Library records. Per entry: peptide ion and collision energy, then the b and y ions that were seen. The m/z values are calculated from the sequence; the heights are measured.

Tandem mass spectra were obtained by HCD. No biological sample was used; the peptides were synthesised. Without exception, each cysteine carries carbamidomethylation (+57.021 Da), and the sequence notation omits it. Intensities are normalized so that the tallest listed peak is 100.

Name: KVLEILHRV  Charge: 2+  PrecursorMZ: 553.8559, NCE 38
118.086 ... 6 = y1
228.171 ... 29 = b2
274.187 ... 7 = y2
411.246 ... 16 = y3
440.274 ... 3 = y7^2
524.330 ... 19 = y4
637.414 ... 32 = y5
766.457 ... 39 = y6
879.541 ... 100 = y7
978.609 ... 35 = y8

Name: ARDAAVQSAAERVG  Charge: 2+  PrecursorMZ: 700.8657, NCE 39
175.108 ... 21 = y2
228.146 ... 40 = b2
331.209 ... 74 = y3
343.172 ... 66 = b3
356.690 ... 18 = b7^2
400.206 ... 28 = b8^2
414.210 ... 15 = b4
435.725 ... 7 = b9^2
460.251 ... 14 = y4
471.244 ... 6 = b10^2
485.247 ... 41 = b5
531.289 ... 21 = y5
584.315 ... 59 = b6
602.326 ... 27 = y6
613.815 ... 86 = b12^2
663.350 ... 8 = b13^2
665.347 ... 13 = y13^2
689.358 ... 75 = y7
712.374 ... 42 = b7
799.406 ... 40 = b8
817.416 ... 100 = y8
870.443 ... 38 = b9
916.485 ... 70 = y9
941.480 ... 34 = b10
987.522 ... 50 = y10
1058.559 ... 70 = y11
1070.522 ... 42 = b11
1173.586 ... 74 = y12

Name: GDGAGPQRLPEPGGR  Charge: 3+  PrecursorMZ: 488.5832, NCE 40
173.056 ... 33 = b2
175.119 ... 17 = y1
193.611 ... 10 = y4^2
230.077 ... 11 = b3
232.140 ... 3 = y2
289.162 ... 8 = y3
301.114 ... 3 = b4
306.659 ... 2 = y6^2
358.136 ... 1 = b5
363.201 ... 1 = y7^2
370.178 ... 3 = b8^2
386.215 ... 100 = y4
441.251 ... 7 = y8^2
505.281 ... 6 = y9^2
515.257 ... 5 = y5
553.807 ... 33 = y10^2
582.318 ... 68 = y11^2
612.310 ... 34 = y6
617.836 ... 21 = y12^2
646.347 ... 26 = y13^2
725.394 ... 8 = y7
739.348 ... 3 = b8
852.432 ... 1 = b9
1078.528 ... 1 = b11

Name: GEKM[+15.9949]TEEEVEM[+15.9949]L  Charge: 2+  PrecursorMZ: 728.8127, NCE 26
132.102 ... 3 = y1
187.071 ... 3 = b2
279.137 ... 100 = y2
315.166 ... 8 = b3
408.180 ... 41 = y3
411.171 ... 1 = b7^2
462.202 ... 10 = b4
475.692 ... 8 = b8^2
507.248 ... 15 = y4
525.226 ... 15 = b9^2
563.249 ... 13 = b5
589.748 ... 37 = b10^2
635.781 ... 2 = y10^2
636.291 ... 8 = y5
663.265 ... 33 = b11^2
692.292 ... 24 = b6
700.302 ... 1 = y11^2
765.333 ... 8 = y6
821.335 ... 22 = b7
894.376 ... 3 = y7
950.377 ... 37 = b8
995.424 ... 3 = y8
1049.446 ... 60 = b9
1142.459 ... 4 = y9
1178.488 ... 53 = b10
1270.554 ... 2 = y10
1325.524 ... 5 = b11

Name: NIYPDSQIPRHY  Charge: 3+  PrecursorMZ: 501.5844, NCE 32
182.081 ... 5 = y1
228.134 ... 27 = b2
286.651 ... 2 = y4^2
319.140 ... 7 = y2
391.198 ... 7 = b3
450.738 ... 11 = y7^2
475.241 ... 13 = y3
508.251 ... 7 = y8^2
556.778 ... 94 = y9^2
572.294 ... 100 = y4
603.277 ... 1 = b5
638.309 ... 38 = y10^2
685.378 ... 21 = y5
813.437 ... 10 = y6
900.469 ... 25 = y7
1015.496 ... 28 = y8
1112.548 ... 8 = y9

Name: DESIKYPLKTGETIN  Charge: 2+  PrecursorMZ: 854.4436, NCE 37
133.061 ... 20 = y1
245.077 ... 96 = b2
246.145 ... 10 = y2
332.109 ... 100 = b3
347.193 ... 1 = y3
417.206 ... 7 = b7^2
445.193 ... 8 = b4
573.288 ... 4 = b5
588.319 ... 2 = b10^2
616.830 ... 1 = b11^2
634.304 ... 2 = y6
736.351 ... 34 = b6
762.399 ... 10 = y7
833.404 ... 3 = b7
875.483 ... 2 = y8
946.488 ... 5 = b8
972.536 ... 20 = y9
1074.583 ... 1 = b9
1135.599 ... 7 = y10
1263.694 ... 2 = y11

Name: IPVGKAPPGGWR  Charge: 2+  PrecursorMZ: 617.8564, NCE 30
175.119 ... 7 = y1
211.144 ... 24 = b2
310.213 ... 8 = b3
335.177 ... 5 = y6^2
367.234 ... 5 = b4
434.743 ... 2 = y8^2
463.254 ... 14 = y9^2
495.329 ... 14 = b5
512.788 ... 8 = y10^2
561.314 ... 100 = y11^2
566.366 ... 18 = b6
572.294 ... 5 = y5
669.347 ... 86 = y6
740.384 ... 48 = y7
868.479 ... 9 = y8
925.500 ... 46 = y9
1024.569 ... 26 = y10
1121.621 ... 7 = y11

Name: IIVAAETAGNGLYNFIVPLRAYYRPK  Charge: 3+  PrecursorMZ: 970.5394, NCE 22
147.113 ... 11 = y1
227.175 ... 46 = b2
326.244 ... 24 = b3
397.281 ... 13 = b4
582.338 ... 33 = y9^2
698.408 ... 14 = b7
769.445 ... 12 = b8
797.430 ... 19 = y6
985.554 ... 34 = y16^2
1042.576 ... 37 = y17^2
1071.086 ... 100 = y18^2
1106.605 ... 58 = y19^2
1157.129 ... 55 = y20^2
1221.650 ... 41 = y21^2
1257.169 ... 39 = y22^2
1292.687 ... 35 = y23^2
1342.221 ... 26 = y24^2

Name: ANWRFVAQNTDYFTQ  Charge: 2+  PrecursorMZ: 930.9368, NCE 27
147.076 ... 49 = y1
186.087 ... 4 = b2
248.124 ... 100 = y2
372.167 ... 2 = b3
395.193 ... 25 = y3
487.254 ... 2 = b8^2
528.268 ... 18 = b4
544.275 ... 5 = b9^2
558.256 ... 6 = y4
594.799 ... 11 = b10^2
652.313 ... 48 = b11^2
675.336 ... 13 = b5
733.844 ... 26 = b12^2
774.405 ... 93 = b6
807.378 ... 12 = b13^2
845.442 ... 48 = b7
857.902 ... 17 = b14^2
888.373 ... 4 = y7
973.500 ... 56 = b8
1016.432 ... 6 = y8
1087.543 ... 27 = b9
1188.591 ... 24 = b10
1303.618 ... 93 = b11
1466.681 ... 79 = b12
1489.707 ... 2 = y12
1613.750 ... 62 = b13
1714.797 ... 12 = b14

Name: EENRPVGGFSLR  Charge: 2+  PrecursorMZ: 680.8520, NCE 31
175.119 ... 31 = y1
259.092 ... 5 = b2
416.737 ... 7 = y8^2
494.788 ... 4 = y9^2
529.237 ... 24 = b4
551.809 ... 100 = y10^2
579.325 ... 5 = y5
616.331 ... 34 = y11^2
636.346 ... 15 = y6
735.415 ... 4 = y7
832.468 ... 69 = y8
839.401 ... 5 = b8
986.469 ... 5 = b9
1073.501 ... 11 = b10
1186.585 ... 16 = b11

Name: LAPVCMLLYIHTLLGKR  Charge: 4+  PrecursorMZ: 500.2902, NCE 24
185.128 ... 22 = b2
282.181 ... 2 = b3
367.557 ... 3 = y9^3
405.252 ... 2 = y10^3
412.759 ... 9 = y7^2
469.301 ... 8 = y8^2
539.970 ... 3 = y13^3
541.280 ... 4 = b5
550.832 ... 29 = y9^2
572.993 ... 2 = y14^3
605.344 ... 100 = y15^3
607.374 ... 35 = y10^2
629.023 ... 7 = y16^3
663.916 ... 14 = y11^2
672.321 ... 9 = b6
729.437 ... 7 = y12^2
809.452 ... 12 = y13^2